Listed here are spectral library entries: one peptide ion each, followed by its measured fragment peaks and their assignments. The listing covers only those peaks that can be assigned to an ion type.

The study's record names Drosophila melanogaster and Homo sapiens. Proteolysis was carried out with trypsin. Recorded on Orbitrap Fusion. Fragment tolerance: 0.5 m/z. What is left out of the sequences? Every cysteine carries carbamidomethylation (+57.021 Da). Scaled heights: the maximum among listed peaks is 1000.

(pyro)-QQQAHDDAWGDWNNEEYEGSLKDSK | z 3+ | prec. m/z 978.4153
m=129.09;h=382 <y1-H2O+>
m=136.07;h=172 <Imm-Y>
m=147.12;h=239 <y1+>
m=159.05;h=1000 <Imm-W>
m=234.15;h=670 <y2+>
m=349.09;h=357 <y3+>
m=368.06;h=437 <b3+>
m=439.23;h=204 <b8++ or b4+>
m=477.18;h=137 <y4+>
m=576.11;h=235 <b5+>
m=717.24;h=161 <y7-NH3+>
m=734.30;h=321 <y7+>
m=735.29;h=161 <y7+ isotope>
m=806.23;h=278 <b7+>
m=825.44;h=150 <b14++>
m=863.37;h=254 <y8+>
m=877.21;h=537 <b8+>
m=889.92;h=230 <b15++>
m=972.52;h=187 <p-H2O+++>
m=1026.38;h=314 <y9+>
m=1027.37;h=193 <y9+ isotope>
m=1063.27;h=297 <b9+>
m=1155.36;h=290 <y10+>
m=1156.49;h=142 <y10+ isotope>
m=1235.35;h=184 <b11+>
Conf.: 0.99

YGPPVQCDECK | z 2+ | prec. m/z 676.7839
m=129.06;h=110 <y1-H2O+>
m=147.08;h=97 <y1+>
m=203.03;h=32 <b2-H2O+>
m=221.11;h=179 <b2+>
m=289.12;h=27 <y2-H2O+>
m=307.11;h=94 <y2+>
m=436.20;h=26 <y3+>
m=518.30;h=109 <y8++>
m=566.79;h=1000 <y9++>
m=595.27;h=78 <y10++>
m=711.16;h=85 <y5+>
m=839.28;h=81 <y6+>
m=938.29;h=54 <y7+>
m=1035.34;h=309 <y8+>
m=1036.33;h=91 <y8+ isotope>
m=1132.36;h=41 <y9+>
m=1133.40;h=28 <y9+ isotope>
Conf.: 0.99